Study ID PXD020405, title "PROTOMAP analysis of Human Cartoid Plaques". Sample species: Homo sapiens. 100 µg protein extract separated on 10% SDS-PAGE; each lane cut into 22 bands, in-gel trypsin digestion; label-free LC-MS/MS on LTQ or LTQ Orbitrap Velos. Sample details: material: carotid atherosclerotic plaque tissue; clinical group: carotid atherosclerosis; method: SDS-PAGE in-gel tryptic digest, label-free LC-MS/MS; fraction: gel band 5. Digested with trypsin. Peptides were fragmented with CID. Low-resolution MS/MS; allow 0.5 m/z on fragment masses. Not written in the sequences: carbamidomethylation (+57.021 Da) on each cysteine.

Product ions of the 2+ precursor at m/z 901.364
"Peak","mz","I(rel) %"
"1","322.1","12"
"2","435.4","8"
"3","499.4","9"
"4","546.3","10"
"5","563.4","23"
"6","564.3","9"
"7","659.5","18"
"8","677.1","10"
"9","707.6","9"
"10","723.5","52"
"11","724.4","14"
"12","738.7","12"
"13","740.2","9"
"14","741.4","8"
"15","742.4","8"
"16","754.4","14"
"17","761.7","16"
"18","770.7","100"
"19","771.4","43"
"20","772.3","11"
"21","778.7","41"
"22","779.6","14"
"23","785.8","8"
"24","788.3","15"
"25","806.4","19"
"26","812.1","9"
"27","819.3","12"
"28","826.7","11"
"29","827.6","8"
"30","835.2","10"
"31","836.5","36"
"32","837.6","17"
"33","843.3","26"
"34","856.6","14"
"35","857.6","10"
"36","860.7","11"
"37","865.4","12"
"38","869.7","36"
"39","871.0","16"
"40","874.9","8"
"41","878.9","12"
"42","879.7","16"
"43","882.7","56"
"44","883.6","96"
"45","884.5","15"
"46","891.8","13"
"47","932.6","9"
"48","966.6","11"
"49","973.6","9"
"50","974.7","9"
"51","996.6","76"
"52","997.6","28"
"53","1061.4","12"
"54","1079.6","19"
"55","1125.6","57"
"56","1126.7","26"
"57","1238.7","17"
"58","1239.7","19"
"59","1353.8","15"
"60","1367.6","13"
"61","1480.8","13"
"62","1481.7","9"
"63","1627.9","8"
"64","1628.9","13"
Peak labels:
| m/z | ion |
|---|---|
| 435.4 | y3 +IM(+15.99)R |
| 563.4 | y4 +Q |
| 723.5 | y5 +C |
| 836.5 | y6 +L |
| 996.6 | y7 +C |
| 1125.6 | y8 +E |
| 1238.7 | y9 +L |
| 1353.8 | y10 +D |
| 770.7 | y12²⁺ +GE |
| 564.3 | b5 |
| 806.4 | b7 +LE |
| 966.6 | b8 +C |
| 1079.6 | b9 +L |
| 1239.7 | b10 +C |
| 1367.6 | b11 +Q |
| 1480.8 | b12 +I |
| 788.3 | b7-H2O |
| 1061.4 | b9-H2O |
| 546.3 | b5-H2O or y4-NH3 |
| 724.4 | y5 isotope |
| 837.6 | y6 isotope |
| 997.6 | y7 isotope |
| 1126.7 | y8 isotope |
| 1481.7 | b12 isotope |
Suggested sequence: DM(+15.99)GEDLECLCQIM(+15.99)R
Certainty: near certain
Matched intensity: 48% | Bonds covered: 10 of 13 | Species: Homo sapiens